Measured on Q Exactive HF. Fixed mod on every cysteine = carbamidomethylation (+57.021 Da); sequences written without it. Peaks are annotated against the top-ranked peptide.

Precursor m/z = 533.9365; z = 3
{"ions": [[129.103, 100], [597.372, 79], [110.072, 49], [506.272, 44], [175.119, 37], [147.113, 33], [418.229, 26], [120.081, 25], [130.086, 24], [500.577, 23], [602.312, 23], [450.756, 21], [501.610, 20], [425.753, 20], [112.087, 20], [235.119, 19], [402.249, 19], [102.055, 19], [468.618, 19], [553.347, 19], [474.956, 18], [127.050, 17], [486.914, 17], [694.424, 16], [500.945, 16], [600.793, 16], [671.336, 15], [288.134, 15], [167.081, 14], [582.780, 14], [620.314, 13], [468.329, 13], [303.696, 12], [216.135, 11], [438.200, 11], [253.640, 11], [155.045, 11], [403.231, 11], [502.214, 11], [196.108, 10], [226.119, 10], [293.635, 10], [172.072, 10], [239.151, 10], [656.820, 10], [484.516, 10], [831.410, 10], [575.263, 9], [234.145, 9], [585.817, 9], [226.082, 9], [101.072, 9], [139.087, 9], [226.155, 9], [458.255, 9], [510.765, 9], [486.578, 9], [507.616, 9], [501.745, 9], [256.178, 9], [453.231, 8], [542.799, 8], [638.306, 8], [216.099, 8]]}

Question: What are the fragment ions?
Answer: 147.113 = y1 +K, 234.145 = y2 +S, 418.229 = y4 +PS, 602.312 = y6 +PS, 502.214 = y9^2 +PHS[Phospho], 256.178 = b2 +VR, 468.329 = b4 +LV, 597.372 = b5 +E, 694.424 = b6 +P, 129.103 = y1-H2O, 130.086 = y1-NH3, 216.135 = y2-H2O, 671.336 = y7-H3PO4, 453.231 = y9-H3PO4^2, 239.151 = b2-NH3, 120.081 = b2-NH3^2, 226.155 = b4-NH3^2, 450.756 = b8-H3PO4^2, 542.799 = b10-H3PO4^2, 582.780 = b10-H2O^2, 102.055 = immonium E, 110.072 = immonium H, 112.087 = immonium R-NH3

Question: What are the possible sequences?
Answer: VRLVEPHS[Phospho]PSPSSK 0.99

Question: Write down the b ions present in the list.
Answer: b2, b4, b5 and b6.

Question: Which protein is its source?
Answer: Zinc finger protein 609 (ZNF609, O15014), residues 569 to 582.

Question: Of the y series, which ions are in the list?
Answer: y1, y2, y4, y6 and y9.

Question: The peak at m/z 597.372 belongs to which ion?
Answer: For m/z 597.372, the assignment is b5: the first 5 residues (VRLVE), charge 1+.